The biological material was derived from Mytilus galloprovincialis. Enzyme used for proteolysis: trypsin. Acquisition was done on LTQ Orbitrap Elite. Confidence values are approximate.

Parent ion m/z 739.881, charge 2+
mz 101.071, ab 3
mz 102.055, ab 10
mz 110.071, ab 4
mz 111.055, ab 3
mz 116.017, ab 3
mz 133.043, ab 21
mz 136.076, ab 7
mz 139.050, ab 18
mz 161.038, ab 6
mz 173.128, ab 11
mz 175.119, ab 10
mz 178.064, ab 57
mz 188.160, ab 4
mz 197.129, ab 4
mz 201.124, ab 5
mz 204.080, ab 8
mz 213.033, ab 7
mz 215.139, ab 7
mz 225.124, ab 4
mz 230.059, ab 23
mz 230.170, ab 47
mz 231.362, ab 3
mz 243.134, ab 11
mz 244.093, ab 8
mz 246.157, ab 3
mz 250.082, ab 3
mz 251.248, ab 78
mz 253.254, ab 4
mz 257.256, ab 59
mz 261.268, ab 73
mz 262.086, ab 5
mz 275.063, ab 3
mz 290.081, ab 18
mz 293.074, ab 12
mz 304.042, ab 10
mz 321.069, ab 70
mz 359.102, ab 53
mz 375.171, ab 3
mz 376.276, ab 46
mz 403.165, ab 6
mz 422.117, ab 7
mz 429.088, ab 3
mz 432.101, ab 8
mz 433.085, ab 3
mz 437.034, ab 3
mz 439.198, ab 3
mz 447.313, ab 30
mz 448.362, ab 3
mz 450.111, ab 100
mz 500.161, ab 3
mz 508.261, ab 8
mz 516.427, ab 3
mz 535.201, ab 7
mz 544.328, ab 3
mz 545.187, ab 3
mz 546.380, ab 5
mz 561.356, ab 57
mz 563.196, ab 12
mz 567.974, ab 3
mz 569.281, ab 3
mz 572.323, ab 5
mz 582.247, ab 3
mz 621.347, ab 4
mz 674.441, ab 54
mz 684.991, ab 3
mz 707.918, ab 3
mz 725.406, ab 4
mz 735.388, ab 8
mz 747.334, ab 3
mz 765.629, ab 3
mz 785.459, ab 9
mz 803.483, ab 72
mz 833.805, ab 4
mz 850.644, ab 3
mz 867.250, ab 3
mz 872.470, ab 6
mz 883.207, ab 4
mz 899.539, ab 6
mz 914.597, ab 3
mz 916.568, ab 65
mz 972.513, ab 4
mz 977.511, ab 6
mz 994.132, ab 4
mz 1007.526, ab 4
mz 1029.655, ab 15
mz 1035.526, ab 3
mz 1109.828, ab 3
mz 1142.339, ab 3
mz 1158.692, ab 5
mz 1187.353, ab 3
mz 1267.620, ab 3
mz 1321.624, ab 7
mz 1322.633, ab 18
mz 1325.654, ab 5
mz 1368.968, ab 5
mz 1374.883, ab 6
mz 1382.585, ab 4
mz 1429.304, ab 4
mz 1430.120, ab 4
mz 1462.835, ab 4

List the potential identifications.
C[+57.0215]C[+57.0215]EIIELNAK[+229.1629]
Reliability: 99%

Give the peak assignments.
450.111 → b3
803.483 → y5
321.069 → b2
916.568 → y6
561.356 → y3
674.441 → y4
230.170 → whole tag
376.276 → y1
447.313 → y2
133.043 → a1
290.081 → internal C[+57.0215]E
1029.655 → y7
293.074 → a2
563.196 → b4
243.134 → internal EI
102.055 → immonium E
432.101 → b3-H2O
535.201 → a4
215.139 → internal EI-CO
422.117 → a3
899.539 → y6-NH3
403.165 → internal C[+57.0215]EI
1158.692 → y8
262.086 → internal C[+57.0215]E-CO
225.124 → internal EI-H2O
545.187 → b4-H2O
544.328 → y3-NH3

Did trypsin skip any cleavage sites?
None present.

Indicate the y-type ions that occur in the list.
y1, y2, y3, y4, y5, y6, y7 and y8.

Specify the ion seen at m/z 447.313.
m/z 447.313 corresponds to y2, i.e. the last 2 residues (AK), charge 1+.

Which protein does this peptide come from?
Mitochondria-eating protein (MGAL_10B062351, A0A8B6E895), residues 40 to 49.